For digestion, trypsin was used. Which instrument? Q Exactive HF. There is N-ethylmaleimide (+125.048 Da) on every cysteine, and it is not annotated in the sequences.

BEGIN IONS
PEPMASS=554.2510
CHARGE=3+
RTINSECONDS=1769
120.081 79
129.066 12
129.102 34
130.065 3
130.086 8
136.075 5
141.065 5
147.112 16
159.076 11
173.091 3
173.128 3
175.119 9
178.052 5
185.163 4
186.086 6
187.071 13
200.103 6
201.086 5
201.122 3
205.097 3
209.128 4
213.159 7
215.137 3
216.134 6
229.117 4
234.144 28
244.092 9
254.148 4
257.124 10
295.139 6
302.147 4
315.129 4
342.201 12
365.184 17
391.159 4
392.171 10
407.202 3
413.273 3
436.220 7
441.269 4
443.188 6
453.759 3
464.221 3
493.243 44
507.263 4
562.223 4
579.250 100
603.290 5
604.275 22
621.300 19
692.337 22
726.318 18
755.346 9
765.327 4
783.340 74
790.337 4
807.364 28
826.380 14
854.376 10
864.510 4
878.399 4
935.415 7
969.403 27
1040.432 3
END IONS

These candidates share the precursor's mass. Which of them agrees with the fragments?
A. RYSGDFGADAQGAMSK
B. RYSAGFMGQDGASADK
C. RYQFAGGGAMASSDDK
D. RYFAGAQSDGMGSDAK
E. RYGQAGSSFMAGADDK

A, namely RYSGDFGADAQGAMSK.

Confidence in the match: 99%
Fragment annotation:
120.081: imm. F
129.066: GA internal
129.102: y1-H2O
130.086: y1-NH3
136.075: imm. Y
147.112: y1
159.076: AD-CO internal
186.086: QG internal
187.071: AD internal
200.103: AQ internal
205.097: FG internal
216.134: y2-H2O
234.144: y2
244.092: GAD internal
257.124: AQG internal
302.147: y6-H2O²⁺
315.129: DAQ internal
365.184: y3
391.159: DFGA internal
392.171: b7²⁺
407.202: b3
436.220: y4
464.221: b4
493.243: y5
562.223: b5-NH3
579.250: b5
603.290: y6-H2O
604.275: y6-NH3
621.300: y6
692.337: y7
726.318: b6
755.346: a7
765.327: b7-H2O
783.340: b7
790.337: y8-NH3
807.364: y8
826.380: a8
854.376: b8
878.399: y9
935.415: y10
969.403: b9
1040.432: b10